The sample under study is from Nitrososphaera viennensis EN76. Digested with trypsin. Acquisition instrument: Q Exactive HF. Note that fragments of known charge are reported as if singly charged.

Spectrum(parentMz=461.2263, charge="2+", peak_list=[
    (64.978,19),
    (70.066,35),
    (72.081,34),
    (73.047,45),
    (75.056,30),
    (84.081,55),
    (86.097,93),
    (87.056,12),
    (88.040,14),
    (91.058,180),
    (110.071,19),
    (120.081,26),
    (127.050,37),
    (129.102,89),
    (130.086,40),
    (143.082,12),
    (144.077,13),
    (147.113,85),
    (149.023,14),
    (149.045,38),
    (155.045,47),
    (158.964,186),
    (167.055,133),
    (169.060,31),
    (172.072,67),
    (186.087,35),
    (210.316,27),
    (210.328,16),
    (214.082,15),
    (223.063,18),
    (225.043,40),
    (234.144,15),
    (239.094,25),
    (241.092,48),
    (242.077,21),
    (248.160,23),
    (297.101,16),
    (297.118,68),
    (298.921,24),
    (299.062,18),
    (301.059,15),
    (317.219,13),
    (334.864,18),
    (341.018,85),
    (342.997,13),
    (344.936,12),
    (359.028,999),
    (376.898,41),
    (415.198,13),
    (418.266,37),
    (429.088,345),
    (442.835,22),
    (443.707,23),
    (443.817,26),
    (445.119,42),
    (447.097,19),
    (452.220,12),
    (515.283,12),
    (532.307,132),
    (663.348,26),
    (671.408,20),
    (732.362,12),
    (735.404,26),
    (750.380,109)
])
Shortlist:
* GNSMNTGLK: 0.99
PTMs: none | Formula: C36H64N12O14S | Error: -0.6 ppm | Backbone bonds with an ion: 6 of 8 | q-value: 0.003 | Residues the ladder does not order: G1-N2, G7-L8
Matched peaks: 532.307 y5 | 750.380 y7 | 86.097 imm L/I | 129.102 y1-H2O | 147.113 y1 | 172.072 b2 | 84.081 imm K-NH3 | 241.092 b3-H2O | 155.045 b2-NH3 | 130.086 y1-NH3 | 418.266 y4 | 663.348 y6 | 242.077 b3-NH3 | 144.077 a2 | 317.219 y3 | 515.283 y5-NH3 | 87.056 imm N | 452.220 precursor-H2O++